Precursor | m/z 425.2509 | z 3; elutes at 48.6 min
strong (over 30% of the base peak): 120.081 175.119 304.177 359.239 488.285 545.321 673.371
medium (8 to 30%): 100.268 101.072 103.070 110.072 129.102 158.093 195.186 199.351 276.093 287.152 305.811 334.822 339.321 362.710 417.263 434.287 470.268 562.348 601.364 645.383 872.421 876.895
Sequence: FRLQQLEALR (0.99)
Modified residues: none | Elemental formula: C57H96N18O15 | Error: +0.5 ppm | Bonds covered: 7 of 9 | From protein: Aldehyde dehydrogenase family 3 member A2 (ALDH3A2, P51648) | Position in protein: 22-31 | Protein's organism: Homo sapiens
Peak labels:
488.285 y4
545.321 b4
120.081 imm. F
175.119 y1
359.239 y3
304.177 b2
673.371 b5
601.364 y5
470.268 y4-H2O
101.072 imm. Q
287.152 b2-NH3
645.383 a5
417.263 b3
158.093 y1-NH3

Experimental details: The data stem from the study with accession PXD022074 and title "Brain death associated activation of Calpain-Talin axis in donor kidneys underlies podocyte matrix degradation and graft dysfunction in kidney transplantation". Sampled organism(s): Homo sapiens. Conditions of this sample: run type: fraction series; material: kidney cortex biopsy, pooled; fraction: gel slice 13. The proteins were cleaved with trypsin. The instrument used was Q Exactive HF.